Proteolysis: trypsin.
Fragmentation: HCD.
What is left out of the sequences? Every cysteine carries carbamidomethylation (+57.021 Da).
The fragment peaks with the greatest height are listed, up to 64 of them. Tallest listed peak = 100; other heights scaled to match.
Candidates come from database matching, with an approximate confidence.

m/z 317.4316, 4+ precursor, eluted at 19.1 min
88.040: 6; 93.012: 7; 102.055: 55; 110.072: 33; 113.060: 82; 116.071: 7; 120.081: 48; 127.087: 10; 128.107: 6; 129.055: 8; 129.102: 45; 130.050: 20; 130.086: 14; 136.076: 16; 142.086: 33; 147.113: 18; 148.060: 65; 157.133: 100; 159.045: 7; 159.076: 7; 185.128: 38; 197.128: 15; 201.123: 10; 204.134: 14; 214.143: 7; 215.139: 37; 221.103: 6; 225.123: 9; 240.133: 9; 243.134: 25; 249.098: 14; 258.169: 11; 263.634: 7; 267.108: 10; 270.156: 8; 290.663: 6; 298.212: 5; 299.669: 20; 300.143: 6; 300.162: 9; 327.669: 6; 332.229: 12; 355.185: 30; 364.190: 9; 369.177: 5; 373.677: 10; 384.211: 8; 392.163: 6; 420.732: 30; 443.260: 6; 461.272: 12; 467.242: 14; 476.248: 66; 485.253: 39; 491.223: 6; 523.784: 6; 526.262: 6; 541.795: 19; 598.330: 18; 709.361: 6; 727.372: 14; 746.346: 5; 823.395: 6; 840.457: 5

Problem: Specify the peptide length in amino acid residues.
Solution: Its length is 11 residues.

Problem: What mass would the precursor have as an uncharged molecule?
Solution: 1265.697 Da [(m/z − 1.00728) × 4].

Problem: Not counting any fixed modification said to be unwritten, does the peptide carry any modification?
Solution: Negative.

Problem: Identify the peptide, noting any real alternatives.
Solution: {"LALELEHEKGK": "almost certain"}

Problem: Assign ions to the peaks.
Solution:
102.055 imm(E)
110.072 imm(H)
129.102 y1-H2O
130.086 y1-NH3
147.113 y1
157.133 a2
185.128 b2
204.134 y2
215.139 internal LE-CO
225.123 internal LE-H2O
243.134 internal LE
249.098 internal EH-H2O
267.108 internal EH
290.663 y5-H2O^2+
298.212 b3
299.669 y5^2+
332.229 y3
355.185 y6-H2O^2+
364.190 y6^2+
420.732 y7^2+
443.260 y4-H2O
461.272 y4
476.248 y8-H2O^2+
485.253 y8^2+
523.784 b9-NH3^2+
541.795 y9^2+
598.330 y5
709.361 y6-H2O
727.372 y6
840.457 y7

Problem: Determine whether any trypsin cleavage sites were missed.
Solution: n = 1; after K9.

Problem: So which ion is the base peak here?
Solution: The m/z 157.133 peak is a2, meaning the first 2 residues (LA), charge 1+, minus CO.